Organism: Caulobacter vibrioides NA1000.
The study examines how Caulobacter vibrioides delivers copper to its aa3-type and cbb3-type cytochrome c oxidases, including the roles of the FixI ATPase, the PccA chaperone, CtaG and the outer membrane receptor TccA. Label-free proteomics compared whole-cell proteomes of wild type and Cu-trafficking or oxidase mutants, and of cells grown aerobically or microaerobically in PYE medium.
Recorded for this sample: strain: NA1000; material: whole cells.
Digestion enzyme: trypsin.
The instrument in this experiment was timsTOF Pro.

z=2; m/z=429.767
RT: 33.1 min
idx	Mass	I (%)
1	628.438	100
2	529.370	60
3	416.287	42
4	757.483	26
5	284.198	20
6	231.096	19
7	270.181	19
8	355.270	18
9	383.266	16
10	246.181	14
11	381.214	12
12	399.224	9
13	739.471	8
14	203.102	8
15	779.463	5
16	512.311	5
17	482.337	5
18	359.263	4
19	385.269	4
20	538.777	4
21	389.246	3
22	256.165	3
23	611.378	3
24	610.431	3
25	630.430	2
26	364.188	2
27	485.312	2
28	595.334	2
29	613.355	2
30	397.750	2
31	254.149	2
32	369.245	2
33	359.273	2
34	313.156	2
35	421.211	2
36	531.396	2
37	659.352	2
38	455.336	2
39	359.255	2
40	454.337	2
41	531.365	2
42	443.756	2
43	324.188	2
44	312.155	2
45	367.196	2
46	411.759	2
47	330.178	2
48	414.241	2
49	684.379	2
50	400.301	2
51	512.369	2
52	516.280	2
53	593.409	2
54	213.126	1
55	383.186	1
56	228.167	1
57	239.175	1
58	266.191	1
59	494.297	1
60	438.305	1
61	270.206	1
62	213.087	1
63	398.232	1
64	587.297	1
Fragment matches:
246.181,y2 +VK
359.263,y3 +L
416.287,y4 +G
529.370,y5 +L
628.438,y6 +V
757.483,y7 +E
231.096,b2 +TE
613.355,b6
739.471,y7-H2O
213.087,b2-H2O
312.155,b3-H2O
203.102,a2
270.181,int VLG
284.198,int LGL
383.266,int VLGL
399.224,int EVLG
Sequence: TEVLGLVK
Posterior probability: 99%
Alternative assignments: none close
Monoisotopic mass: 857.5222 Da | Cleavages seen: 6 of 7 | Measured neutral mass: 857.519 Da